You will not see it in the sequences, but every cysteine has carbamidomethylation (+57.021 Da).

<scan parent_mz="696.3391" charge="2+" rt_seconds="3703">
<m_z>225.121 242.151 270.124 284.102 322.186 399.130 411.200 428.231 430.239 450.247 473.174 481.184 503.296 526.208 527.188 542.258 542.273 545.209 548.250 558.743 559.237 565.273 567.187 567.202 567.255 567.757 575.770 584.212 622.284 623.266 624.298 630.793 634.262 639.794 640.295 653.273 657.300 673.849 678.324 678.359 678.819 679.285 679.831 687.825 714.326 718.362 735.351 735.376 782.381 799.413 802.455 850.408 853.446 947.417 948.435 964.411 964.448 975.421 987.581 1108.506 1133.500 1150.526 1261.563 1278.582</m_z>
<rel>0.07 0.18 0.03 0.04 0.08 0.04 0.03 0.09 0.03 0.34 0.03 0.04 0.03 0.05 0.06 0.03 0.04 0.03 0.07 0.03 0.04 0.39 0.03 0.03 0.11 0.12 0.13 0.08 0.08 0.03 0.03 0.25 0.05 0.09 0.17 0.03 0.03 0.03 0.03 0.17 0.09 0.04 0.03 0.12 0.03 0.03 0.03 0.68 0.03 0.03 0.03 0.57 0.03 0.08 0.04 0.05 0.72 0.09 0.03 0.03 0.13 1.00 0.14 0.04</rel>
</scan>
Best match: IQWNDGLDQFR (prob. 99%)
Mods: none; Precursor error: +0.5 ppm; Intensity explained: 78%; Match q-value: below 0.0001; Precursor neutral mass: 1390.664 Da; Order not shown by the fragments: F10-R11
Matched peaks:
225.121	b2-17
242.151	b2
322.186	y2
411.200	b3-17
428.231	b3
450.247	y3
542.273	b4
548.250	y4-17
565.273	y4
567.255	y9-17(2+)
567.757	y9-17(2+) isotope
575.770	y9(2+)
630.793	y10-18(2+)
639.794	y10(2+)
657.300	b5
678.359	y5
687.825	parent-17(2+)
714.326	b6
718.362	y6-17
735.376	y6
850.408	y7
947.417	y8-17
964.448	y8
1133.500	y9-17
1150.526	y9
1261.563	y10-17
1278.582	y10

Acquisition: The sample was obtained from Adineta vaga. Experimental condition: material: whole animal soluble protein extract. The digest was prepared with trypsin. The experiment used timsTOF Pro as its mass spectrometer.